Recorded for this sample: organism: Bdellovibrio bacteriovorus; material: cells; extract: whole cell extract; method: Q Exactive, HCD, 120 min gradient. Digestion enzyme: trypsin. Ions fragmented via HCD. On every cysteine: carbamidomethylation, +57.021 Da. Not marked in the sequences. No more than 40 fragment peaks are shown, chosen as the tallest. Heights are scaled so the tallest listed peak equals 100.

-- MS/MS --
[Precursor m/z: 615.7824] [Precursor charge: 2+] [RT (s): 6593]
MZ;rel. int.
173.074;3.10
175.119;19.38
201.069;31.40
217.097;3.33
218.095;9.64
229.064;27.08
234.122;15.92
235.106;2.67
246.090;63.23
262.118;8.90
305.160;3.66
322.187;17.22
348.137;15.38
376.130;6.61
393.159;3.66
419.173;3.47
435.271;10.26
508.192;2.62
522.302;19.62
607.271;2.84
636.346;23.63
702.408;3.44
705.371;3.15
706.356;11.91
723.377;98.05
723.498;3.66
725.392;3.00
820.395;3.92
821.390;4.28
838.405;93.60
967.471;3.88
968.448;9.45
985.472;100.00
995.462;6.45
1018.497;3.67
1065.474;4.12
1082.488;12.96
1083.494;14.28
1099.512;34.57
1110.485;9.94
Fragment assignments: [(175.12, "y1+"), (218.10, "a2+"), (229.06, "b2-NH3+"), (234.12, "int(NF-CO)"), (246.09, "b2+"), (262.12, "int(NF)"), (305.16, "y2-NH3+"), (322.19, "y2+"), (376.13, "b3-NH3+"), (393.16, "b3+"), (435.27, "y3+"), (522.30, "y4+"), (607.27, "p-NH3++"), (636.35, "y5+"), (705.37, "y6-H2O+"), (706.36, "y6-NH3+"), (723.38, "y6+"), (820.40, "y7-H2O+"), (838.41, "y7+"), (967.47, "y8-H2O+"), (968.45, "y8-NH3+"), (985.47, "y8+"), (1082.49, "y9-NH3+"), (1083.49, "y9-NH3+ M+1"), (1099.51, "y9+")]
ID: MNFDSNSLFR (0.99)
Chemical formula: C53H79N15O17S
Mass error: +0.3 ppm
Explained intensity: 86%
Organism: Bdellovibrio bacteriovorus
Observed mass: 1229.550 Da
Stretches of unproven order: none